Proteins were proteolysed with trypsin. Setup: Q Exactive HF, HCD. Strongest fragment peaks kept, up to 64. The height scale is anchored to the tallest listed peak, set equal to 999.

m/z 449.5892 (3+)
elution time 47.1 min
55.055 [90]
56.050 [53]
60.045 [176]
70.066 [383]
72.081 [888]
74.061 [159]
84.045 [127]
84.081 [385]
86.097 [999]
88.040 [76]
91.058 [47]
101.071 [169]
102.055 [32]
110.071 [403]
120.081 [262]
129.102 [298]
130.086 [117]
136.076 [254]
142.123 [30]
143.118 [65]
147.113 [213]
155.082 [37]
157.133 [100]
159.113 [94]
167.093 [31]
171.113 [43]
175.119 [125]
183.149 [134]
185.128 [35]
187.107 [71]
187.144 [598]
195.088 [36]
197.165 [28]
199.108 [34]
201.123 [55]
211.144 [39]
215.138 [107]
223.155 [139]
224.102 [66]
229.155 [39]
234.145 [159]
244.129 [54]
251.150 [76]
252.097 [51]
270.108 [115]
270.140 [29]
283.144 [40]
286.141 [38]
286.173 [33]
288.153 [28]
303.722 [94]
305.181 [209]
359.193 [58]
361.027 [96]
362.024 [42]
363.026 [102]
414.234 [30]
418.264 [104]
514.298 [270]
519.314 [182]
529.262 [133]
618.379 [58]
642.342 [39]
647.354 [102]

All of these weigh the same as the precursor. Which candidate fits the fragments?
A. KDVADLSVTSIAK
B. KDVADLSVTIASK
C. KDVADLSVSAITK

KDVADLSVTIASK (B).

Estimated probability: 99%
Labelled peaks: imm(S) = 60.045 | imm(V) = 72.081 | y1++ = 74.061 | imm(K-NH3) = 84.081 | imm(L/I) = 86.097 | imm(D) = 88.040 | y1-H2O = 129.102 | y1-NH3 = 130.086 | y1 = 147.113 | b4-NH3++ = 199.108 | y4-NH3++ = 201.123 | y2 = 234.145 | b2 = 244.129 | int. DVA = 286.141 | int. TIA = 286.173 | y3-NH3 = 288.153 | y3 = 305.181 | b4 = 414.234 | y4 = 418.264 | y5 = 519.314 | b5 = 529.262 | y6 = 618.379 | b6 = 642.342